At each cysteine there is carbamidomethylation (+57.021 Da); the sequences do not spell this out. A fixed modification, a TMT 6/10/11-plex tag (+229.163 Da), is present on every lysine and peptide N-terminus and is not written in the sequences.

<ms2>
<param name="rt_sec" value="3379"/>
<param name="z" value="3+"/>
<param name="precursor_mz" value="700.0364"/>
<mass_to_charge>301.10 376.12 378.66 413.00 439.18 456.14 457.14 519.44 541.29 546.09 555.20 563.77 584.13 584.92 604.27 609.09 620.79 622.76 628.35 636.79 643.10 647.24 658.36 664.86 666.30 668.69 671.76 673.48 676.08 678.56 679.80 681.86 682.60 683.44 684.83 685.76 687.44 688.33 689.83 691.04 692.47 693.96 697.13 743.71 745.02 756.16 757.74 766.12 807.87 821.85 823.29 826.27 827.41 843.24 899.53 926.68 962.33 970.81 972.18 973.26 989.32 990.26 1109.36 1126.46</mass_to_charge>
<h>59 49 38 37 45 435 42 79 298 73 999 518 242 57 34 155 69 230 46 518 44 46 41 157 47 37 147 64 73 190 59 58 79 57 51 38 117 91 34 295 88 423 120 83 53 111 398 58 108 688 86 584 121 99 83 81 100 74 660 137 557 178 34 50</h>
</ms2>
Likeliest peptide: AGPPGFSEHYELQPLAR
Estimated probability: 99%
Mods: only the fixed ones
Elemental formula: C93[13C]4H145N24[15N]O27
Error: +1.3 ppm
Species: Mus musculus
Ions assigned: 301.10 = b1, 456.14 = y4, 457.14 = y4+i, 546.09 = b9-H2O²⁺, 555.20 = b9²⁺, 563.77 = y9²⁺, 584.13 = y5, 609.09 = b5, 636.79 = b10²⁺, 671.76 = y11²⁺, 693.96 = parent-H2O³⁺, 697.13 = y6, 756.16 = b6, 757.74 = b12²⁺, 821.85 = b13²⁺, 826.27 = y7, 827.41 = y7+i, 843.24 = b7, 899.53 = y16²⁺, 926.68 = b15²⁺, 962.33 = b16²⁺, 972.18 = b8, 973.26 = b8+i, 989.32 = y8, 990.26 = y8+i, 1109.36 = b9, 1126.46 = y9

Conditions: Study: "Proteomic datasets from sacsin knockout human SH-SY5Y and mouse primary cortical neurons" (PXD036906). The sample comes from Mus musculus. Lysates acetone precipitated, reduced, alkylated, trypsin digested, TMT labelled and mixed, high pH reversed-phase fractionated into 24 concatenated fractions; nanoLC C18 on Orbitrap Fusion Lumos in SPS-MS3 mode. Proteins were digested with trypsin. Precursors were fragmented using CID. Fragments were measured at unit resolution, so match them within 0.5 m/z.